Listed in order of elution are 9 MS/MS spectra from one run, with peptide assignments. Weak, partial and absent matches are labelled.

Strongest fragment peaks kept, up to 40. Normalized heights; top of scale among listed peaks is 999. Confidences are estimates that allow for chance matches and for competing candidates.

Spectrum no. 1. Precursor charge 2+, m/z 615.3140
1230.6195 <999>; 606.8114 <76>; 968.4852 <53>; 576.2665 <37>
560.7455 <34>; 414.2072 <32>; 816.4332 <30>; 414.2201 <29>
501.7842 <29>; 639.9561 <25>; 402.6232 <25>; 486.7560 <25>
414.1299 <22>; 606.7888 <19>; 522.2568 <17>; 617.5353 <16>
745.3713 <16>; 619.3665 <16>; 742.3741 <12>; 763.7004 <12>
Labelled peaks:
* 745.37 = y6
* 816.43 = y7
* 414.21 = b4
* 742.37 = b7
* 968.49 = b9
* 606.81 = precursor-17(2+)
Possible peptides:
#1 RAADAKEPESR (90%)
Modified residues: none
Backbone bonds with an ion: 4 of 10
Precursor neutral mass: 1228.613 Da
Residues the ladder does not order: R1-D4, K6-E7, P8-E9, S10-R11

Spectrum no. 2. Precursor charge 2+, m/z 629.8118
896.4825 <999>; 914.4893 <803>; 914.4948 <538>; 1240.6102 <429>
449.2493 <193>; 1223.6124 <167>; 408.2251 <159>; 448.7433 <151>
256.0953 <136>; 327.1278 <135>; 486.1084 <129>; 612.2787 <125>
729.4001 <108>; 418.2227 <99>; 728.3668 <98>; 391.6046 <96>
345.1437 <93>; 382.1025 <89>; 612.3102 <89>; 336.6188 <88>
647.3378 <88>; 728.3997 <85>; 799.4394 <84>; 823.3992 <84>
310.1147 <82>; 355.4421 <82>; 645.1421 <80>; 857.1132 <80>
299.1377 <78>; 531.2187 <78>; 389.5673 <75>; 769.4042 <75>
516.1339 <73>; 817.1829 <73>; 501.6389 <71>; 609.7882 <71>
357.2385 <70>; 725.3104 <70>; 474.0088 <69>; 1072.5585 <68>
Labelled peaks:
* 418.22 = y4
* 647.34 = y7
* 914.49 = y10
* 1072.56 = y12
* 345.14 = b4
* 612.31 = b7
* 728.40 = y8-18
* 799.44 = y9-18
* 896.48 = y10-18
* 448.74 = y10-18(2+)
* 256.10 = b3-18
* 327.13 = b4-18
* 823.40 = b10-18
Possible peptides:
#1 GESAPAVATGDGVK (90%)
Modified residues: none
Backbone bonds with an ion: 4 of 13
Precursor neutral mass: 1257.609 Da
Residues the ladder does not order: G1-E2, S3-A4, P5-V7, A8-G10, D11-K14

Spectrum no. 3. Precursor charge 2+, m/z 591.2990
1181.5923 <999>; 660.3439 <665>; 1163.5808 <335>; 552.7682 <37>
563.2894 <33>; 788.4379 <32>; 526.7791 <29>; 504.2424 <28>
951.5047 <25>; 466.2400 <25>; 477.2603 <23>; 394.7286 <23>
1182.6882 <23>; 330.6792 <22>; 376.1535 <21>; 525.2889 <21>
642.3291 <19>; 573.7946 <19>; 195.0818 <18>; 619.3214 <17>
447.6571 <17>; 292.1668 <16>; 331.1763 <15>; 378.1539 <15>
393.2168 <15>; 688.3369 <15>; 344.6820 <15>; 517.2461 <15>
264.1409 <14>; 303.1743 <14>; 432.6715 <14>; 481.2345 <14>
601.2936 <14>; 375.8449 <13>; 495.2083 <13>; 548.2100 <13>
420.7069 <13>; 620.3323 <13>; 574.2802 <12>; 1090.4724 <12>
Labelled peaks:
* 303.17 = y3
* 466.24 = y4
* 563.29 = y5
* 660.34 = y6
* 330.68 = y6(2+)
* 788.44 = y7
* 394.73 = y7(2+)
* 951.50 = y8
* 526.78 = y9(2+)
* 504.24 = b9(2+)
* 376.15 = b3-18
* 601.29 = b5-18
* 1181.59 = precursor
Possible peptides:
#1 ETYKPPYGAR (99%)
Modified residues: none
Backbone bonds with an ion: 8 of 9
Precursor neutral mass: 1180.583 Da
Residues the ladder does not order: G8-A9

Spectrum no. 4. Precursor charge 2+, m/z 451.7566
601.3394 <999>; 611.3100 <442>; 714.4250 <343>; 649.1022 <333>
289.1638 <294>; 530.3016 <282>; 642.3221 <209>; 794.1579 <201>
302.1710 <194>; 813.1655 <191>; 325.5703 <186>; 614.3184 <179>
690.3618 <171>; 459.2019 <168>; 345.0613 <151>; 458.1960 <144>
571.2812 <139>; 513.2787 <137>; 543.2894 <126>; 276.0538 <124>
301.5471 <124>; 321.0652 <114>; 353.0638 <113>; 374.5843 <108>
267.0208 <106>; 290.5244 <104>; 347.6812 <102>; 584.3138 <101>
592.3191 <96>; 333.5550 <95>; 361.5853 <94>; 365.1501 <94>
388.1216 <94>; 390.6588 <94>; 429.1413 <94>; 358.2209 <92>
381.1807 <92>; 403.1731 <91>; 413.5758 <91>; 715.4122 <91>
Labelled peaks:
* 289.16 = y3
* 530.30 = y5
* 601.34 = y6
* 714.43 = y7
* 302.17 = b3
* 513.28 = y5-17
* 584.31 = y6-17
Possible peptides:
#1 STIAQIGGR (99%)
Modified residues: none
Backbone bonds with an ion: 4 of 8
Precursor neutral mass: 901.499 Da
Residues the ladder does not order: S1-T2, Q5-I6, G7-R9

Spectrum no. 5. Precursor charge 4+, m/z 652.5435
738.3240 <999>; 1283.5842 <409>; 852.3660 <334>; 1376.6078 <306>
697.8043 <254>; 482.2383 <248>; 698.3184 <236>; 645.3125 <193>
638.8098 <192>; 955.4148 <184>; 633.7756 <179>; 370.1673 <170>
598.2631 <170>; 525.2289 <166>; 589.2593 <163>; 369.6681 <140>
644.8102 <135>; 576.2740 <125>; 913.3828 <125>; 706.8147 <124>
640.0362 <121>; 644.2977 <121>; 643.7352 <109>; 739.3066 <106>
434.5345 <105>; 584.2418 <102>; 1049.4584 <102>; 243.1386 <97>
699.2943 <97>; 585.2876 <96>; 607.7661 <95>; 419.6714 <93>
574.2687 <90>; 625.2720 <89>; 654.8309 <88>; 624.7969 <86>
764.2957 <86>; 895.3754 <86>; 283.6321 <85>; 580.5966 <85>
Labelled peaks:
* 584.24 = y4
* 738.32 = y6
* 369.67 = y6(2+)
* 852.37 = y7
* 598.26 = y10(2+)
* 706.81 = b14(2+)
* 589.26 = y10-18(2+)
* 1376.61 = y12-18
* 913.38 = b8-18
* 633.78 = b13-18(2+)
* 697.80 = b14-18(2+)
* 482.24 = internal PGAGAQ
Possible peptides:
#1 EDTC[+57.0215]ARPTPGAGAQIETNPGNC[+57.0215]YK (60%)
Precursor neutral mass: 2606.145 Da

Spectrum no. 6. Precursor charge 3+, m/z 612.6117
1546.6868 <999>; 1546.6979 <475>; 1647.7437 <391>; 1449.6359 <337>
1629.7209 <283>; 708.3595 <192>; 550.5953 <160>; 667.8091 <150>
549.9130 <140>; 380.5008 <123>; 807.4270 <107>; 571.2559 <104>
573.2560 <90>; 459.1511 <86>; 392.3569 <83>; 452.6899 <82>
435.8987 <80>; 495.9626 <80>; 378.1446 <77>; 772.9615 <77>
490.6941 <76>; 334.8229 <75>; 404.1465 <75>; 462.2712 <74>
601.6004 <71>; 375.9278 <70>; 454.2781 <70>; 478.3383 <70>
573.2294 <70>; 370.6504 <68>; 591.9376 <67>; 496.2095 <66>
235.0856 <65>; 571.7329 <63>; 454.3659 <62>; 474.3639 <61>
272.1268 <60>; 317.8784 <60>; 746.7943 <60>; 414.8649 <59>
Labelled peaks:
* 708.36 = y7
* 807.43 = y8
* 667.81 = y13(2+)
* 1449.64 = y14
* 1546.70 = y15
* 1647.74 = y16
* 549.91 = y16(3+)
* 1629.72 = y16-18
* 272.13 = b3-18
* 459.15 = internal PDMD
Possible peptides:
#1 TSTPDMDGHSVGGSVNFK (90%)
Modified residues: none
Backbone bonds with an ion: 6 of 17
Precursor neutral mass: 1834.813 Da
Residues the ladder does not order: T1-S2, M6-S10, G12-K18

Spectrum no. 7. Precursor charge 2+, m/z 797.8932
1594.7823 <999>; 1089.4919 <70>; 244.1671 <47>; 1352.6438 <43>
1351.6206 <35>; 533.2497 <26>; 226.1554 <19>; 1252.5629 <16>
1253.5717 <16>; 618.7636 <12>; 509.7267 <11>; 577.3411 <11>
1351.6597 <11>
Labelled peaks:
* 244.17 = y2
* 577.34 = y5
* 533.25 = b4
* 509.73 = b9(2+)
* 1089.49 = b10
* 1252.56 = b11
* 1351.62 = b12
* 226.16 = y2-18
* 1594.78 = precursor
* 1253.57 = b11 M+1
Possible peptides:
#1 RNFDAIGDEAYVPK (90%)
Modified residues: none
Backbone bonds with an ion: 5 of 13
Precursor neutral mass: 1593.772 Da
Residues the ladder does not order: R1-D4, A5-E9, P13-K14

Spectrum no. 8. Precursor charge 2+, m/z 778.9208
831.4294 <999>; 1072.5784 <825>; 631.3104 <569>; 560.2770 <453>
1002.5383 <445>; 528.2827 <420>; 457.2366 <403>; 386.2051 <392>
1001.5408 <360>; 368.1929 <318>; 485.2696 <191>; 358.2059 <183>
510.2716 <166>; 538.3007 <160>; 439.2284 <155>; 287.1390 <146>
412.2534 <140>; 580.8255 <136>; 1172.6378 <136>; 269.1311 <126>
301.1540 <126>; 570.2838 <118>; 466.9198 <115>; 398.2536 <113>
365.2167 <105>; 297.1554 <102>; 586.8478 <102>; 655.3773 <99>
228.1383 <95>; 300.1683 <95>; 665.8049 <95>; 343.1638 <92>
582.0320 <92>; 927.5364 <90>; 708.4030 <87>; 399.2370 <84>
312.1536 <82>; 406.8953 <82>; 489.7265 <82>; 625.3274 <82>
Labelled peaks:
* 560.28 = y5
* 631.31 = y6
* 831.43 = y8
* 1001.54 = y10
* 1072.58 = y11
* 386.21 = b5
* 485.27 = b6
* 457.24 = y9-17(2+)
* 528.28 = y11-17(2+)
* 368.19 = b5-18
* 538.30 = b7-18
* 708.40 = b9-18
* 358.21 = a5
* 1002.54 = y10 M+1
Possible peptides:
#1 VSAAGVAAVSLAADQAR (90%)
Modified residues: none
Backbone bonds with an ion: 6 of 16
Precursor neutral mass: 1555.827 Da
Residues the ladder does not order: V1-G5, A8-V9, S10-L11, A13-R17

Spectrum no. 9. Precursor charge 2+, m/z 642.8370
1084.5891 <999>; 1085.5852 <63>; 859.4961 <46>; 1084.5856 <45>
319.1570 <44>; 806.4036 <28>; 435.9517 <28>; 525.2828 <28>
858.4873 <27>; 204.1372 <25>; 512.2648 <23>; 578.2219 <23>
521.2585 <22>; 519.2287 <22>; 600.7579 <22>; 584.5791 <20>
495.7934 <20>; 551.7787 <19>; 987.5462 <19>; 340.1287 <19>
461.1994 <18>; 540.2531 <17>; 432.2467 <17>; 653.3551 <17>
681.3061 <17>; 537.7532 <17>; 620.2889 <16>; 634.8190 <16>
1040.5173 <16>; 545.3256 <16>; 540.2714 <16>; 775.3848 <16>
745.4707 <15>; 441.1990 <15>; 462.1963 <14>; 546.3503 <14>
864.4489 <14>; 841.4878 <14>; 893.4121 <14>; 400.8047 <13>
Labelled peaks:
* 204.14 = y2
* 319.16 = y3
* 432.25 = y4
* 545.33 = y5
* 858.49 = y8
* 987.55 = y9
* 1084.59 = y10
* 441.20 = internal PEDV
* 653.36 = internal PEDVVL
* 1085.59 = y10 M+1
Possible peptides:
#1 AEPEDVVLLDGK (99%)
Modified residues: none
Backbone bonds with an ion: 7 of 11
Precursor neutral mass: 1283.659 Da
Residues the ladder does not order: A1-E2, D5-V7, G11-K12

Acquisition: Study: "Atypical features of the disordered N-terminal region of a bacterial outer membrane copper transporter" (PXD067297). Sample species: Caulobacter vibrioides NA1000. Caulobacter vibrioides strains with mutated or truncated PcoB (outer membrane copper transporter) and PcoA were compared by proteomics of periplasmic/outer membrane fractions. The study asks how the PcoB N-terminal domain affects PcoA and PcoB abundance and stability. Periplasmic/OM extraction with Zwittergent, FASP digestion with trypsin or trypsin/Glu-C, nanoElute C18 column, timsTOF Pro PASEF, Mascot search. Recorded for this sample: strain: NA1000; medium: PYE. Protein digestion was performed with trypsin. Spectrometer: timsTOF Pro.